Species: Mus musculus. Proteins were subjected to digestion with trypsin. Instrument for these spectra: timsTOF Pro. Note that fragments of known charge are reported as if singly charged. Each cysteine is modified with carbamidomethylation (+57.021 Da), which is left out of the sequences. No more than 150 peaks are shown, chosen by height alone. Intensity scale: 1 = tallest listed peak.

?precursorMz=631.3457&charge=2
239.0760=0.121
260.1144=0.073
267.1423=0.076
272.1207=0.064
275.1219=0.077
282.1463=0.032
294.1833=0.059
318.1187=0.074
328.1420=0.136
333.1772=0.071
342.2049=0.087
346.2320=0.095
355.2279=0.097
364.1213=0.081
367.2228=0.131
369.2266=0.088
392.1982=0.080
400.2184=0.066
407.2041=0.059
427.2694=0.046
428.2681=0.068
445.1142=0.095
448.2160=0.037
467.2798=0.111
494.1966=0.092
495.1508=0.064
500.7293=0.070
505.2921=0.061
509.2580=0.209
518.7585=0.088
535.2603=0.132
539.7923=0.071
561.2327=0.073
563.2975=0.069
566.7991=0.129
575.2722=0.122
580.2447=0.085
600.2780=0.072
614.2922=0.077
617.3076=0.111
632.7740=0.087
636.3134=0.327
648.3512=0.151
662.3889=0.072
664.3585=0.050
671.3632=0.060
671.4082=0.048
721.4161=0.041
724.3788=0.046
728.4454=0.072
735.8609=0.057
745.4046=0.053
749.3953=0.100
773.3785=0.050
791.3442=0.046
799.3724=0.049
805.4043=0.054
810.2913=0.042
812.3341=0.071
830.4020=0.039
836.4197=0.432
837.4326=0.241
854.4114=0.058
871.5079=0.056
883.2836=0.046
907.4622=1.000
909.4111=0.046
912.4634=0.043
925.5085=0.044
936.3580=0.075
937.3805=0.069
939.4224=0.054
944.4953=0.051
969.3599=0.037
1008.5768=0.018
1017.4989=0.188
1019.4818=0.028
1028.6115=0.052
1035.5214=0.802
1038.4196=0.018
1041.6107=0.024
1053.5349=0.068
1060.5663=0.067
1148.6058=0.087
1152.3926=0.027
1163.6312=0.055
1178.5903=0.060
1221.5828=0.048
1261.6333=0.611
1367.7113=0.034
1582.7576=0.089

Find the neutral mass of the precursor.
By the relation M = (m/z − 1.00728) × 2, M is 1260.677 Da.

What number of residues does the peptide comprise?
11 amino acid residues.

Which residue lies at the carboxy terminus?
It is arginine (R).

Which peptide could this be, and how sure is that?
ILQASLTSLCR
Certainty: 99%

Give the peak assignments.
535.2603 y(4)
636.3134 y(5)
749.3953 y(6)
836.4197 y(7)
907.4622 y(8)
1035.5214 y(9)
1148.6058 y(10)
355.2279 b(3)
318.1187 y(2)-NH3
1017.4989 y(9)-H2O
509.2580 y(9)-H2O^2+
400.2184 int LQAS